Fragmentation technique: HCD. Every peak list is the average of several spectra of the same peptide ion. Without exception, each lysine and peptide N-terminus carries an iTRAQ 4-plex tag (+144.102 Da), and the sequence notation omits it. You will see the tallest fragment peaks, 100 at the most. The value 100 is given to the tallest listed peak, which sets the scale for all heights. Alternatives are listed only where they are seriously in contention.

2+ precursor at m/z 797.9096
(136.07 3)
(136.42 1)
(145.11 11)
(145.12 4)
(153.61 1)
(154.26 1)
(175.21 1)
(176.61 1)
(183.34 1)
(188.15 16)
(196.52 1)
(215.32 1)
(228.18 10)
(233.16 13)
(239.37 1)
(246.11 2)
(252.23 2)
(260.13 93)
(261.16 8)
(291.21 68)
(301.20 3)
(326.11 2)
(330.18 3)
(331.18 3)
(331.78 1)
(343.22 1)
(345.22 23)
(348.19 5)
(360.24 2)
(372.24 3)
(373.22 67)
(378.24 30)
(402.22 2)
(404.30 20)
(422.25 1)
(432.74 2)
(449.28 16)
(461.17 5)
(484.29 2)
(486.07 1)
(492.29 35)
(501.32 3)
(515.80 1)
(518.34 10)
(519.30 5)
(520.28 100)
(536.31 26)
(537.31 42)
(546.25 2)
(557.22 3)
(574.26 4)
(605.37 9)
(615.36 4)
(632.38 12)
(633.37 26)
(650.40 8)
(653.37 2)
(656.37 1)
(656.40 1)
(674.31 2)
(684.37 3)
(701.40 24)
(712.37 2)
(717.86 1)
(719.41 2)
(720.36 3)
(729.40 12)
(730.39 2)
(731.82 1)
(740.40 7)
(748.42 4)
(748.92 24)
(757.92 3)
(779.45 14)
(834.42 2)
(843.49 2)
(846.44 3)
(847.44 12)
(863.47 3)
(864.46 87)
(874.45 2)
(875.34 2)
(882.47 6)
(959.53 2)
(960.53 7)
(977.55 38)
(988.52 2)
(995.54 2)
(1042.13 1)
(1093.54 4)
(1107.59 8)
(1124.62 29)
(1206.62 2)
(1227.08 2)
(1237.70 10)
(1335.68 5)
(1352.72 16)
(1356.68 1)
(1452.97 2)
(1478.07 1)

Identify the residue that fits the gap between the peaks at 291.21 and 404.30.
The residue mass of leucine or isoleucine (L/I) is 113.08, which matches the gap of 113.09.

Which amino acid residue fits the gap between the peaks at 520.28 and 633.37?
With a residue mass of 113.08, leucine or isoleucine (L/I) matches the gap of 113.09.

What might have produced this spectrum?
DIFIYS[Phospho]NNLK
Probability correct: 99%

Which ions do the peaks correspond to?
mz,ion
136.07,immonium Y
145.11,tag ion
233.16,int IF-CO
260.13,b1
261.16,int IF
291.21,y1
345.22,a2
373.22,b2
404.30,y2
432.74,y6-H3PO4++
492.29,a3
518.34,y3
520.28,b3
605.37,a4
615.36,b4-H2O
632.38,y4
633.37,b4
701.40,y5-H3PO4
748.92,parent-H3PO4++
864.46,y6-H3PO4
977.55,y7-H3PO4
1093.54,b8-H3PO4
1124.62,y8-H3PO4
1206.62,b9-H3PO4
1237.70,y9-H3PO4
1335.68,y9

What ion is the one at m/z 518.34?
m/z 518.34 corresponds to y3, i.e. the last 3 residues (NLK), charge 1+.

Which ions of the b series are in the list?
b1, b2, b3 and b4.

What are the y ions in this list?
y1, y2, y3, y4 and y9.